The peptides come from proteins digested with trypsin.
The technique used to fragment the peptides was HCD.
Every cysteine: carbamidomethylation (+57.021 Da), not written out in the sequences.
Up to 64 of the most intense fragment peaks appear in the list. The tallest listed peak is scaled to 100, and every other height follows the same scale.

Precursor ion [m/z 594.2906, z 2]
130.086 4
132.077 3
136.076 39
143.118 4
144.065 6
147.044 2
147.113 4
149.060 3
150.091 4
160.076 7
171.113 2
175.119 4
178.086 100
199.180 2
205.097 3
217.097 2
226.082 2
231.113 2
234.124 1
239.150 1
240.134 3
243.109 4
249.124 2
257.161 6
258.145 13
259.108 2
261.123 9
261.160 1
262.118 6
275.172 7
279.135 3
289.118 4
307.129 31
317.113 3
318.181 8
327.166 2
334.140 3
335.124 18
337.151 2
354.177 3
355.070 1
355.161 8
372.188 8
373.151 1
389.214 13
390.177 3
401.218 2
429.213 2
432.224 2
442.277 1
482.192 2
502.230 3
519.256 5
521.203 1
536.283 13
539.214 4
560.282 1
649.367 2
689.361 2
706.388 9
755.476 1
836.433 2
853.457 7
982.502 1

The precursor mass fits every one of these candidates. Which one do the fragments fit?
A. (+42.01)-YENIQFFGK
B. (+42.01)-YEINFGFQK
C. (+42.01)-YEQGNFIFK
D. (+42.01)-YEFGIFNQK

Option: D; peptide: (+42.01)-YEFGIFNQK.

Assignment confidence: 0.99
Peak annotations:
| m/z | ion |
|---|---|
| 178.086 | a1+ |
| 136.076 | imm. Y |
| 307.129 | a2+ |
| 335.124 | b2+ |
| 258.145 | y2-NH3+ |
| 536.283 | y4+ |
| 389.214 | y3+ |
| 706.388 | y6+ |
| 372.188 | y3-NH3+ |
| 318.181 | int(FGI) |
| 853.457 | y7+ |
| 275.172 | y2+ |
| 262.118 | int(FN) |
| 257.161 | y2-H2O+ |
| 519.256 | y4-NH3+ |
| 539.214 | b4+ |
| 243.109 | int(NQ) |
| 147.113 | y1+ |
| 143.118 | int(GI-CO) |
| 130.086 | y1-NH3+ |
| 317.113 | b2-H2O+ |
| 334.140 | int(EFG) |
| 390.177 | int(FNQ) |
| 205.097 | int(FG) |
| 649.367 | y5+ |
| 482.192 | b3+ |
| 689.361 | y6-NH3+ |
| 836.433 | y7-NH3+ |
| 171.113 | int(GI) |
| 432.224 | int(GIFN) |
| 982.502 | y8+ |
| 234.124 | int(FN-CO) |
| 261.160 | int(IF) |
| 521.203 | b4-H2O+ |